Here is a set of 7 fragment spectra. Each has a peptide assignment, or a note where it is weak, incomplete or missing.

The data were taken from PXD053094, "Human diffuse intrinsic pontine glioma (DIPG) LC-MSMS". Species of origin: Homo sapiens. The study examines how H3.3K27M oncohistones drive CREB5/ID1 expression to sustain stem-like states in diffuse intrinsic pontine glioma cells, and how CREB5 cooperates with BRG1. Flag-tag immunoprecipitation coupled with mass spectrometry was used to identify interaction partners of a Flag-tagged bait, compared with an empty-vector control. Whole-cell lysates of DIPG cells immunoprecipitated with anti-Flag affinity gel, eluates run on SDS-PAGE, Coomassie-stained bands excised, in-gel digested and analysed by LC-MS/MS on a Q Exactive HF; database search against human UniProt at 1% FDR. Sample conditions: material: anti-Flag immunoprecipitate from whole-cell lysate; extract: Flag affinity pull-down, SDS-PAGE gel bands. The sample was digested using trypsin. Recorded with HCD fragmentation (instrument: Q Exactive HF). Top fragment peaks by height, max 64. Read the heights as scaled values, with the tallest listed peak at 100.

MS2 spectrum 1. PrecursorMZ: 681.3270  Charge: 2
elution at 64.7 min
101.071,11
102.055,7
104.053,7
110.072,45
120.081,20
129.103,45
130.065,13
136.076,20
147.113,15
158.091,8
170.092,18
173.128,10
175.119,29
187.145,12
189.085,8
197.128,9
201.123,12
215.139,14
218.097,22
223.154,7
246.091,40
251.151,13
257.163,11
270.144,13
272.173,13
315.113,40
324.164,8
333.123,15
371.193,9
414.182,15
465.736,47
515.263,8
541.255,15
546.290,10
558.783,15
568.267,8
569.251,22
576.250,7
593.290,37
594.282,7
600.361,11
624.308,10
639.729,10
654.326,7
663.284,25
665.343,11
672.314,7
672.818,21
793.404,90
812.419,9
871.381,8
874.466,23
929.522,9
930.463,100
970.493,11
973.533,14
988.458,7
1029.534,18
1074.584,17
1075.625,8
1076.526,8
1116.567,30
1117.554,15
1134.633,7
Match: NMSVHLSPC[Propionamide]FR
Posterior probability: 0.70
Precursor neutral mass: 1360.639 Da
Peak labels: y1 175.12 | y4 593.29 | y6 793.40 | y7 930.46 | y7²⁺ 465.74 | y8 1029.53 | y8²⁺ 515.26 | y9 1116.57 | y9²⁺ 558.78 | y10²⁺ 624.31 | b2 246.09 | b3 333.12 | b5 569.25 | y1-NH3 158.09 | y5-NH3 663.28 | b3-H2O 315.11 | b4-H2O 414.18 | a2 218.10 | a5 541.26 | parent-H2O²⁺ 672.31 | parent-NH3²⁺ 672.82 | internal LS-CO 173.13 | internal LS 201.12 | internal HL-CO 223.15 | internal HL 251.15 | internal SVH 324.16 | M immonium 104.05 | H immonium 110.07 | F immonium 120.08

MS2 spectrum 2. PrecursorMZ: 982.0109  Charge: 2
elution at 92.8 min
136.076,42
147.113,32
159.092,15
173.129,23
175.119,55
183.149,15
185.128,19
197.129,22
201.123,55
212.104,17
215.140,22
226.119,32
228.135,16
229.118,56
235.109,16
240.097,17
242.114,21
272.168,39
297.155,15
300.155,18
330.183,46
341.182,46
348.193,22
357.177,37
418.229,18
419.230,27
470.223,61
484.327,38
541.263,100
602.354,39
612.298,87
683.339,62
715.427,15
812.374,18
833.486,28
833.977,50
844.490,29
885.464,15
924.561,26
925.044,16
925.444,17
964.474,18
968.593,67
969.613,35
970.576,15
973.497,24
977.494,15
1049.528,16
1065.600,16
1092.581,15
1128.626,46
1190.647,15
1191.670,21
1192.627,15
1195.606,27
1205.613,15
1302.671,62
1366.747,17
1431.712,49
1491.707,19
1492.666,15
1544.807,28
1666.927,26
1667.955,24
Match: FSLALEC[Propionamide]GNIEIALEAAK
Posterior probability: 0.90
Monoisotopic mass: 1962.0132 Da | Explained intensity: 28% | Precursor neutral mass: 1962.007 Da | Residues whose order the peaks leave open: F1-S2, G8-I10, A13-L14, E15-A17
Peak labels: y1 147.11 | y4 418.23 | y6 602.35 | y7 715.43 | y8 844.49 | y11 1128.63 | y12 1302.67 | y13 1431.71 | y14 1544.81 | b2 235.11 | b3 348.19 | b4 419.23 | y2-NH3 201.12 | b3-H2O 330.18 | parent-NH3²⁺ 973.50 | internal NIE 357.18

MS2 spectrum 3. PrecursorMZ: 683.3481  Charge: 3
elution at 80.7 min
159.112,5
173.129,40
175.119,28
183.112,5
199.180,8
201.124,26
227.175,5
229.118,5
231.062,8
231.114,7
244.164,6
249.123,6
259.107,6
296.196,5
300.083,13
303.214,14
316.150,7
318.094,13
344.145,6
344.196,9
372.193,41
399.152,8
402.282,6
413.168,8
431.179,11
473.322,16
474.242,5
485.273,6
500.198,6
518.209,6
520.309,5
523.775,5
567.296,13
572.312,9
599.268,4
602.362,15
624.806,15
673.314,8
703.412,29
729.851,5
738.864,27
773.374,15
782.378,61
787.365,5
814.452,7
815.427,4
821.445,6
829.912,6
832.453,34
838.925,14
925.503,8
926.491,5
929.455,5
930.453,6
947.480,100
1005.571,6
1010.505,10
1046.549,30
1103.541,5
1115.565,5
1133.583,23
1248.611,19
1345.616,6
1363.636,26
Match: [Glu->pyro-Glu]-EFLLSLDDSVDETEAVKR
Posterior probability: 0.75
Precursor neutral mass: 2047.022 Da
Peak labels: y1 175.12 | y2 303.21 | y3 402.28 | y4 473.32 | y5 602.36 | y6 703.41 | y7 832.45 | y8 947.48 | y8²⁺ 474.24 | y9 1046.55 | y9²⁺ 523.78 | y10 1133.58 | y10²⁺ 567.30 | y11 1248.61 | y11²⁺ 624.81 | y12 1363.64 | y13²⁺ 738.86 | y14²⁺ 782.38 | y15²⁺ 838.93 | b2 259.11 | b3 372.19 | b4 485.27 | b5 572.31 | b12 1345.62 | y7-H2O 814.45 | y7-NH3 815.43 | y8-NH3 930.45 | y10-H2O 1115.57 | y12-H2O²⁺ 673.31 | y13-H2O²⁺ 729.85 | y14-H2O²⁺ 773.37 | y15-H2O²⁺ 829.91 | a2 231.11 | a3 344.20 | internal LS-CO 173.13 | internal LS-H2O 183.11 | internal LL-CO 199.18 | internal LS 201.12 | internal LL 227.18 | internal LD 229.12 | internal DD 231.06 | internal DDS-H2O 300.08 | internal SLD 316.15 | internal DDS 318.09 | internal LDD 344.15 | internal SLDD 431.18

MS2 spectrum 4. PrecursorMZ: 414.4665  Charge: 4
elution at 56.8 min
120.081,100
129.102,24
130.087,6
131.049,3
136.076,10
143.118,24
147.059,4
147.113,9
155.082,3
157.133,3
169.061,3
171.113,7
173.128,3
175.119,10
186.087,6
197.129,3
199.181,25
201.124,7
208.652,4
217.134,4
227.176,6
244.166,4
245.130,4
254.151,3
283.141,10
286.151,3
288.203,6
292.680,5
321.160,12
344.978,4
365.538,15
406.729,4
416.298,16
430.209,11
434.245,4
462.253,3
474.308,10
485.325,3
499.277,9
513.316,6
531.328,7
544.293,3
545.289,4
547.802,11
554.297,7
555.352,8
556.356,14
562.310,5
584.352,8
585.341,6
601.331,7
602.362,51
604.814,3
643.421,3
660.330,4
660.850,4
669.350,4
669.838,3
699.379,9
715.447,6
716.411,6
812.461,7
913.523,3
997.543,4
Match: FGLESHAHTIQIC[Propionamide]K
Posterior probability: 0.40
Precursor neutral mass: 1653.837 Da
Peak labels: y1 147.11 | y2 321.16 | y3 434.25 | y4 562.31 | y10²⁺ 604.81 | y1-H2O 129.10 | y1-NH3 130.09 | y4-H2O 544.29 | y11-H2O²⁺ 660.33 | F immonium 120.08

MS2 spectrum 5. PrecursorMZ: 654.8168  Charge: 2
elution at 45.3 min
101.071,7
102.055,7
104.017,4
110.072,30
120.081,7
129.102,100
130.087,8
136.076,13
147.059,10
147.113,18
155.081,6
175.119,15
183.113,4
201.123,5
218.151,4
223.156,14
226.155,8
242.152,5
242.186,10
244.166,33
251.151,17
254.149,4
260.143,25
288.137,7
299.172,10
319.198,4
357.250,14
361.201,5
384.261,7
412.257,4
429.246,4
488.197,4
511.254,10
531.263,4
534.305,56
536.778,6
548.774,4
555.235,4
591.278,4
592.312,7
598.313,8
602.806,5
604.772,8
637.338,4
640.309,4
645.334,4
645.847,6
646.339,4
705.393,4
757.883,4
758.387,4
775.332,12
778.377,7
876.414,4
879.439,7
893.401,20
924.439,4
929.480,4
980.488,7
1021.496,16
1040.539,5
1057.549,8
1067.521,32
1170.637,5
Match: C[Propionamide]LKDEDPYVR
Posterior probability: 0.70
Precursor neutral mass: 1307.619 Da
Peak labels: y1 175.12 | y4 534.31 | y6 778.38 | y7 893.40 | y8 1021.50 | y8²⁺ 511.25 | b2 288.14 | b4 531.26 | b6 775.33 | a1 147.06 | a2 260.14 | internal KDED 488.20 | E immonium 102.06 | Y immonium 136.08

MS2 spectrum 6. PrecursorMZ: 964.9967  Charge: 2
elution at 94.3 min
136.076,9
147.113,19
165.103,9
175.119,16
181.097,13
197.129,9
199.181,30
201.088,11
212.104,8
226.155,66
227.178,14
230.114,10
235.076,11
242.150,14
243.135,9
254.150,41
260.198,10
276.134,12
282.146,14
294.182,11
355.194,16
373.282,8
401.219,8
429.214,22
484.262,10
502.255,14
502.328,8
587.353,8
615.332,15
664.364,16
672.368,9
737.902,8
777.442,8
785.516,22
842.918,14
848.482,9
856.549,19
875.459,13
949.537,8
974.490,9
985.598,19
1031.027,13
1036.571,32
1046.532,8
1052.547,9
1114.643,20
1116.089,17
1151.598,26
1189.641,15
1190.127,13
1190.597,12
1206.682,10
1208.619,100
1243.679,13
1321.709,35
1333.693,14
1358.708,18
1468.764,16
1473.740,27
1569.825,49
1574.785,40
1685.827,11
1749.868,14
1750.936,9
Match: none found
Precursor neutral mass: 1927.979 Da

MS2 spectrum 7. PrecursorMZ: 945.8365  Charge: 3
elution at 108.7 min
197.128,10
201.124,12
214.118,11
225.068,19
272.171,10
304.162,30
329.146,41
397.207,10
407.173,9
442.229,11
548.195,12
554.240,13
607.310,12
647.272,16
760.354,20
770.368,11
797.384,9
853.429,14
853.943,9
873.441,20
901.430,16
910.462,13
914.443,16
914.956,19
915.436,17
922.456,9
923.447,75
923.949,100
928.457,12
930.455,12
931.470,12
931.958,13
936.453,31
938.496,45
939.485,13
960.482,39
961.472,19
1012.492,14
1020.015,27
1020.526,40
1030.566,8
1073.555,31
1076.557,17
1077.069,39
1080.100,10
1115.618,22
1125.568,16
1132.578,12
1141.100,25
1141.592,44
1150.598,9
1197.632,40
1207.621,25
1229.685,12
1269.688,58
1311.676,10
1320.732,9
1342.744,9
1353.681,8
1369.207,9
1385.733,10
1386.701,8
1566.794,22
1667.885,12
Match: VNDILELYGILSVDPVLSILNNDER plus a sodium ion in place of a proton (+21.982 Da), site not determined
Posterior probability: 0.90
Precursor neutral mass: 2834.488 Da
Peak labels: y2 304.16 | y5 647.27 | y6 760.35 | y7 873.44 | y8 960.48 | y9 1073.56 | y11 1269.69 | y15²⁺ 853.43 | y17²⁺ 938.50 | y18²⁺ 1020.02 | y19²⁺ 1076.56 | y20²⁺ 1141.10 | y21²⁺ 1197.63 | y23²⁺ 1311.68 | b2 214.12 | b3 329.15 | b4 442.23 | b14 1566.79 | y20-NH3²⁺ 1132.58 | y18²⁺ M+1 1020.53 | y20²⁺ M+1 1141.59